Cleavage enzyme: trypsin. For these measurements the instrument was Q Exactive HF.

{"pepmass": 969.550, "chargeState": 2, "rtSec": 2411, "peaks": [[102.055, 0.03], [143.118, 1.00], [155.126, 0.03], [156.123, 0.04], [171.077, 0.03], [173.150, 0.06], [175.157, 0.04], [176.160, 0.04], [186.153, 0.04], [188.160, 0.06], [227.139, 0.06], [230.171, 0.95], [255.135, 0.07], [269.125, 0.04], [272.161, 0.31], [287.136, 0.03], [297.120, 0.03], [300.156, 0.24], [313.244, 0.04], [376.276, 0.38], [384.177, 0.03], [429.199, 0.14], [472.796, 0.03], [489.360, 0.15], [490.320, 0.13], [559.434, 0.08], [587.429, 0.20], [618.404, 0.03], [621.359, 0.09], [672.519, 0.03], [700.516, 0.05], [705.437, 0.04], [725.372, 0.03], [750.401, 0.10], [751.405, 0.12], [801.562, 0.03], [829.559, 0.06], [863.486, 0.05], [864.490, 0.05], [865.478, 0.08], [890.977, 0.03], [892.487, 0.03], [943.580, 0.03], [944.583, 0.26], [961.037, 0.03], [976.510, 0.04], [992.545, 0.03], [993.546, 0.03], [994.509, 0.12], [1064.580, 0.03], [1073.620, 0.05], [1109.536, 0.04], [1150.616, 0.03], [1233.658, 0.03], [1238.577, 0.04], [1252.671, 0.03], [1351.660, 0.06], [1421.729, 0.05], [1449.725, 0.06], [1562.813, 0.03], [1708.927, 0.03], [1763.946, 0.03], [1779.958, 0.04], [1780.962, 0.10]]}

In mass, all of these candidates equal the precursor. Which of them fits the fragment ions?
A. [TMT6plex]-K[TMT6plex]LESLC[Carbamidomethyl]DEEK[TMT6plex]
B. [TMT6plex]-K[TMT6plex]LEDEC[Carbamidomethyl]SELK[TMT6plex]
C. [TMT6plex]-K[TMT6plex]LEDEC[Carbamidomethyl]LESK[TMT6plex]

Option: B; peptide: [TMT6plex]-K[TMT6plex]LEDEC[Carbamidomethyl]SELK[TMT6plex]. Count the b and y ions that match: 8 for A, 17 for B and 14 for C.

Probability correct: 99%
Ions assigned: y1 (376.276) | y2 (489.360) | y3 (618.404) | y4 (705.437) | y6 (994.509) | y7 (1109.536) | y8 (1238.577) | y9 (1351.660) | b1 (587.429) | b2 (700.516) | b3 (829.559) | b4 (944.583) | b5 (1073.620) | b6 (1233.658) | b8 (1449.725) | b8^2 (725.372) | b9 (1562.813) | a1 (559.434) | a2 (672.519) | a3 (801.562) | a8 (1421.729) | parent-17^2 (961.037) | immonium E (102.055) | tag ion (230.171)